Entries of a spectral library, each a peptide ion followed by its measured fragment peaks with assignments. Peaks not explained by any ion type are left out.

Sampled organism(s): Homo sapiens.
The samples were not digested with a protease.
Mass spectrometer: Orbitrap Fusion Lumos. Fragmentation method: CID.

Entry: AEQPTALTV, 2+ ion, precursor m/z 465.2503
219.134	14	y2
314.207	3	y3-H2O
329.145	18	b3
332.218	65	y3
403.256	11	y4
527.246	8	b5
583.343	3	y6-H2O
598.283	100	b6
601.356	27	y6
711.367	18	b7
812.413	12	b8
How sure: 99%

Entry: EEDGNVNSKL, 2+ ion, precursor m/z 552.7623
216.134	2	internal-SK
241.082	7	b2-H2O
259.092	2	b2
260.197	11	y2
287.099	4	internal-DGN
330.177	8	internal-NSK
347.229	26	y3
356.108	10	b3-H2O
413.132	5	b4-H2O
423.718	9	y8²⁺
429.245	5	internal-VNSK
444.244	6	y4-NH3
461.272	78	y4
478.209	18	b9-H2O²⁺
487.215	4	b9²⁺
527.173	27	b5-H2O
560.341	27	y5
626.242	100	b6-H2O
644.253	6	b6
674.383	4	y6
731.402	11	y7
740.285	11	b7-H2O
827.318	26	b8-H2O
845.327	4	b8
846.432	16	y8
955.412	32	b9-H2O
How sure: 99%